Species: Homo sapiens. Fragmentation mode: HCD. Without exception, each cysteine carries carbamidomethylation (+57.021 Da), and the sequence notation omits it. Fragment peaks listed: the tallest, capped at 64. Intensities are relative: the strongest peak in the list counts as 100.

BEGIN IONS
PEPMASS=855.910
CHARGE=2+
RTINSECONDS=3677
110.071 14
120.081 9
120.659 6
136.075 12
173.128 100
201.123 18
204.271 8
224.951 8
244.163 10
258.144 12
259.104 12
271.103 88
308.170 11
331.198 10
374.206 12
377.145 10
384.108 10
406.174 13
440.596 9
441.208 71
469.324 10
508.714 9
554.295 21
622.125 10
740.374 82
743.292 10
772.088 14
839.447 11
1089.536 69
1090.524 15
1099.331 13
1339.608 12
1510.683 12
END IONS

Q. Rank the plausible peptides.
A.
1. SIGNSYSYVWIGLHD, 99%

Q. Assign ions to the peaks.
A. 271.103: y2; 441.208: y4; 554.295: y5; 740.374: y6; 839.447: y7; 1089.536: y9; 1510.683: y13; 201.123: b2; 258.144: b3; 173.128: a2; 259.104: internal-GNS; 308.170: internal-GLH; 110.071: immonium H; 136.075: immonium Y